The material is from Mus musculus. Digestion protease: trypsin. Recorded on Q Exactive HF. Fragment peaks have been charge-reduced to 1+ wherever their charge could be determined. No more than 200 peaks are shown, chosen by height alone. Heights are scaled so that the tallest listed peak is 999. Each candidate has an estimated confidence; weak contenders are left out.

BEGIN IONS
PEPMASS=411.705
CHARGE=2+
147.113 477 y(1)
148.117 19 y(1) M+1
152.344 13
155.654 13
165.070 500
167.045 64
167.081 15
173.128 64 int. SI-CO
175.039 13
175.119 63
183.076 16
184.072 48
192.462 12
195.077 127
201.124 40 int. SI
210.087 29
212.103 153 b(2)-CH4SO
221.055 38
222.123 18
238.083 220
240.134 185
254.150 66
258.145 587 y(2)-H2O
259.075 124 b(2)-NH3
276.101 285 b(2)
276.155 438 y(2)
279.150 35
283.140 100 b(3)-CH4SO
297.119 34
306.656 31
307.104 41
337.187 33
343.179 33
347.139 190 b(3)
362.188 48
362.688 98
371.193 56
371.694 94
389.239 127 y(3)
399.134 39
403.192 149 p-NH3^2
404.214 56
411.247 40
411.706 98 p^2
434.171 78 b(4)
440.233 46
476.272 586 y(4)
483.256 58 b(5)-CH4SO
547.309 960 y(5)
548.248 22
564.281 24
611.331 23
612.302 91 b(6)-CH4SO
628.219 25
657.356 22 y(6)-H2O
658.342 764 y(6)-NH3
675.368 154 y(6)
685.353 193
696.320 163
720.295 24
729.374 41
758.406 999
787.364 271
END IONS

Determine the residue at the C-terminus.
Lysine (K).

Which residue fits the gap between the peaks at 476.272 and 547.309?
Taking the difference yields 71.037, in agreement with alanine (A), residue mass 71.037.

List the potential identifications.
1. M[+15.9949]QASIEK (confidence 99%)

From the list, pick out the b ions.
b2, b3 and b4.